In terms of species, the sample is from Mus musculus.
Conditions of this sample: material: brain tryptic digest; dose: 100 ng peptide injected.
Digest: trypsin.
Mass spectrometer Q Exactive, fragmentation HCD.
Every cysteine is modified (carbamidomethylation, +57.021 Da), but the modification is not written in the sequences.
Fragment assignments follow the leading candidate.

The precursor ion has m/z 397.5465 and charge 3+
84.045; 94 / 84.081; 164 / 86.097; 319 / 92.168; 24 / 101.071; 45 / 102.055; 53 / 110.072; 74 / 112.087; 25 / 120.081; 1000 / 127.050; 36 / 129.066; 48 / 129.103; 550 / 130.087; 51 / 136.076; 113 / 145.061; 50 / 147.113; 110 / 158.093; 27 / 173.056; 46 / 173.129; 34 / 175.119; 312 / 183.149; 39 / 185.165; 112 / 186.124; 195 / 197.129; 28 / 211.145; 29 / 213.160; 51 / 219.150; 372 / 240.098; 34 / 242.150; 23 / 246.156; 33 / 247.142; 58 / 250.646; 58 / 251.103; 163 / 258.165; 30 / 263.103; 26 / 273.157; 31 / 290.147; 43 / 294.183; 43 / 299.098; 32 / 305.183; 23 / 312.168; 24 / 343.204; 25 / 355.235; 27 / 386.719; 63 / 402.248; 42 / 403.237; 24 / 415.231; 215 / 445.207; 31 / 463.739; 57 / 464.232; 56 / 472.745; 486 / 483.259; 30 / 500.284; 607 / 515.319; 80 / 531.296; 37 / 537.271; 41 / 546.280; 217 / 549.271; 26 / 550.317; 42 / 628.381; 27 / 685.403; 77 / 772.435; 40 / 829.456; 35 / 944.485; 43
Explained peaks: {"84.08": "imm K-17", "86.10": "imm L/I", "112.09": "imm R-17", "120.08": "imm F", "127.05": "int. GS-18", "145.06": "int. GS", "158.09": "y1-17", "173.06": "int. N(+0.98)G", "175.12": "y1", "183.15": "int. PI-28", "186.12": "int. GK", "211.15": "int. PI", "219.15": "a2", "247.14": "b2", "250.65": "y4(2+)", "263.10": "int. FN(+0.98)", "273.16": "int. SGK", "290.15": "y2", "343.20": "y6(2+)", "386.72": "y7(2+)", "403.24": "y3", "415.23": "y8(2+)", "463.74": "y9-18(2+)", "464.23": "y9-17(2+)", "472.75": "y9(2+)", "483.26": "y4-17", "500.28": "y4", "537.27": "y10-18(2+)", "546.28": "y10(2+)", "628.38": "y5", "685.40": "y6", "772.44": "y7", "829.46": "y8", "944.49": "y9"}
Assignment: VFN(+0.98)GSGKPIDR
Match confidence: confident
Theoretical neutral mass: 1189.6091 Da | Explained intensity: 70% | Bond coverage: 10 of 10 | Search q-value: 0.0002 | Taxon: Mus musculus | Neutral mass: 1189.618 Da